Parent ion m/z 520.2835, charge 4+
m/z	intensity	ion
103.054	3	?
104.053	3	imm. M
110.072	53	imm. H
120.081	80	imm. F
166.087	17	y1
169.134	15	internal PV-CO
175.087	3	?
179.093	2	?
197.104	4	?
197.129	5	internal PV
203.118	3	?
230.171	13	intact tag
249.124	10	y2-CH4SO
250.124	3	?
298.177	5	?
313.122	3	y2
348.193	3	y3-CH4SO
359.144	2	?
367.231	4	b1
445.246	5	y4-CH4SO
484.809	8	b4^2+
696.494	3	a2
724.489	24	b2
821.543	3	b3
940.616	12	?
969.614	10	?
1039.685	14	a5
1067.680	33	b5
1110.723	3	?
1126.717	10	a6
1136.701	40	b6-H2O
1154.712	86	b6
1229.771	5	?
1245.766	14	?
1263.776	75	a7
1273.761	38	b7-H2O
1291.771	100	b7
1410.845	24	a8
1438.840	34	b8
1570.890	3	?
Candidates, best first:
1. (tmt)-HK(tmt)PFVSHFMPVM(ox)F, probability 95%
Formula: C94[13C]8H150N20[15N]2O20S2
Calculated mass: 2077.1047 Da
Share of listed intensity explained: 91%
Bond coverage: 10 of 12
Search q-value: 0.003
Specificity: one end was not made by the enzyme
Residues the ladder does not order: M9-V11

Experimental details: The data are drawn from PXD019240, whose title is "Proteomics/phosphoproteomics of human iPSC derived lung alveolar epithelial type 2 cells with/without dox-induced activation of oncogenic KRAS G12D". In terms of species, the sample is from Homo sapiens. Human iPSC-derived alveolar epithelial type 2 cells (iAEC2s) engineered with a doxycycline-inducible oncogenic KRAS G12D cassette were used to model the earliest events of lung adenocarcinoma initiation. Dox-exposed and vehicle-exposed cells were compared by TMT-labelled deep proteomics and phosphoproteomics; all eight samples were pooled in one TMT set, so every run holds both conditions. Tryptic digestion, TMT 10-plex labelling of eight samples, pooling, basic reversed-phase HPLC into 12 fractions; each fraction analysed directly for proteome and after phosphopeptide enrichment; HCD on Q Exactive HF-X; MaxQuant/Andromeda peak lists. The sample: strain: iPSC line with NKX2-1 GFP and SFTPC tdTomato reporters; material: iPSC-derived alveolar epithelial type 2 cells; genotype: doxycycline-inducible KRAS G12D in AAVS1; extract: whole proteome; tmt mix: doxycycline vs vehicle. Cleaved with trypsin. Mass spectrometer used: Q Exactive HF-X. These are deconvoluted peaks, so an ion of higher charge, the precursor included, can appear at its 1+ m/z.